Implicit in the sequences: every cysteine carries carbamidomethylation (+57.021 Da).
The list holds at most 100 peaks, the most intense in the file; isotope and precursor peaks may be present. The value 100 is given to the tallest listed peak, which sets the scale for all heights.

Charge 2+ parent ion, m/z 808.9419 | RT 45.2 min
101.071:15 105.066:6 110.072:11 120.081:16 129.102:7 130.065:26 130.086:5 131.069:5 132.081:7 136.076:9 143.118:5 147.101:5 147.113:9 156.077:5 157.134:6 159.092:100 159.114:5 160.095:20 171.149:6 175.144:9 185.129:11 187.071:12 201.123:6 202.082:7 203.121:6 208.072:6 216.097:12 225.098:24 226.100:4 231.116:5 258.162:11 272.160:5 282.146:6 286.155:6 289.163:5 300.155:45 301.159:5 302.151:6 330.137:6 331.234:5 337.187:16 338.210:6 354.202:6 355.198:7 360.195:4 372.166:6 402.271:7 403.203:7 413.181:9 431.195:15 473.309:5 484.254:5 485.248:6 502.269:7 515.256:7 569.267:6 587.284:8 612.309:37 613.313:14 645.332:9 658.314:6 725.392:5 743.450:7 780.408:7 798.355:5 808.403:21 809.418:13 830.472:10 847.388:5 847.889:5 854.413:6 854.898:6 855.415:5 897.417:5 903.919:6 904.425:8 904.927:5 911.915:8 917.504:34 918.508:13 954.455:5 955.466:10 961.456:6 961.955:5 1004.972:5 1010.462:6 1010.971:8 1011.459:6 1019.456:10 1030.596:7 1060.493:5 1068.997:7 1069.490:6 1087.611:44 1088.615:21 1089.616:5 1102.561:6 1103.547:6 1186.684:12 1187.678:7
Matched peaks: 300.155: b3 | 1087.611: y13 | 917.504: y11 | 1088.615: y13 iso1 | 431.195: b4 | 918.508: y11 iso1 | 187.071: b2 | 1186.684: y14 | 216.097: SGA internal | 830.472: y10 | 413.181: b4-H2O | 147.113: y1 | 587.284: b6 | 402.271: y4 | 1030.596: y12 | 403.203: a4 | 1187.678: y14 iso1 | 129.102: y1-H2O | 302.151: GLM internal | 282.146: b3-H2O | 473.309: y5 | 272.160: a3 | 331.234: y3 | 301.159: b3 iso1 | 130.086: y1-NH3 | 1089.616: y13 iso2
Rank 1: EGLMVGISSGAAAAAAIK
Confidence: near certain, 99%
Molecular formula: C69H121N19O23S
Mass error: +5.5 ppm
Bonds covered: 11 of 17
Precursor neutral mass: 1615.869 Da
Residues whose order the peaks leave open: E1-G2, S9-A13, A16-I17

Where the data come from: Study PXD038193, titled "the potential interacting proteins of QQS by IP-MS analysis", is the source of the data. The sample under study is from Arabidopsis thaliana. Sample conditions: material: anthers; time: flower stage 12-15; genotype: wild type; extract: anti-FLAG immunoprecipitation. Digested with trypsin. Acquisition: HCD on LTQ.